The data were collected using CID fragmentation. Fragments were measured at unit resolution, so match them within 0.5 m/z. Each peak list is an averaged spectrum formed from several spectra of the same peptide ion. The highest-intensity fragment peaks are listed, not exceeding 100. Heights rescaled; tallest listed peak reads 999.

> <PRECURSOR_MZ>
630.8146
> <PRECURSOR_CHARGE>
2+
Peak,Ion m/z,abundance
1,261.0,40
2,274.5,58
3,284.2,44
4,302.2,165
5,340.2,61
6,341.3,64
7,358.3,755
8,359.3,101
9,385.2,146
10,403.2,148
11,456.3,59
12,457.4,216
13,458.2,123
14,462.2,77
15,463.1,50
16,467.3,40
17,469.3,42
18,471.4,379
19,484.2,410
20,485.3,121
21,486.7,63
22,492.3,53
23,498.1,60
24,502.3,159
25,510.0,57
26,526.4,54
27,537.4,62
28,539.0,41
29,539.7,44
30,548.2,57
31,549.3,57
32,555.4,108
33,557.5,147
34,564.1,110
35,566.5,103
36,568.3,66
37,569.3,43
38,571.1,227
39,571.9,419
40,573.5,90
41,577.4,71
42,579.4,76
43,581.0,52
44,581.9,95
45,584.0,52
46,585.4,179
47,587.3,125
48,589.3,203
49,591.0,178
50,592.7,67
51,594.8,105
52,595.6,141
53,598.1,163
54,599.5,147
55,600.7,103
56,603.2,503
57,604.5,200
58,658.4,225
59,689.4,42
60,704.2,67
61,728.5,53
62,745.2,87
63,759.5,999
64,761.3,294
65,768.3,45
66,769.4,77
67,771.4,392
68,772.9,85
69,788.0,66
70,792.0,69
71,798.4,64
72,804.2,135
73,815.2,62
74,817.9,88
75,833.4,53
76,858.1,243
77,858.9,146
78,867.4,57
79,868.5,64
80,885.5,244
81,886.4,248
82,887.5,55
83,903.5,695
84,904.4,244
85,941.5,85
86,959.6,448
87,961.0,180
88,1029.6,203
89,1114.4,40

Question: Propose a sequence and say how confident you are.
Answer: DWTVTSNVPNK
Confidence in the match: 0.99

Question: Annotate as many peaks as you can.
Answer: b2-H2O at 284.2, b2 at 302.2, y3-H2O at 340.2, y3-NH3 at 341.3, y3 at 358.3, y3 13C at 359.3, b3-H2O at 385.2, b3 at 403.2, y4 at 457.4, y9-H2O 2+ at 471.4, b4-H2O at 484.2, b4-H2O 13C at 485.3, b4 at 502.3, y10 2+ at 573.5, b5-H2O at 585.4, y6 at 658.4, y7 at 759.5, b8-H2O at 885.5, b8-NH3 at 886.4, b8-NH3 13C at 887.5, b8 at 903.5, b8 13C at 904.4, y9 at 959.6

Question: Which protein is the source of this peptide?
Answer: Transcriptional repressor tup12 (tup12, Q9UUG8), residues 274 to 284.

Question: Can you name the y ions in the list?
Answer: y3, y4, y6, y7, y9 and y10.

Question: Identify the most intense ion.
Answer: m/z 759.5 is identified as y7, representing the last 7 residues (TSNVPNK), charge 1+.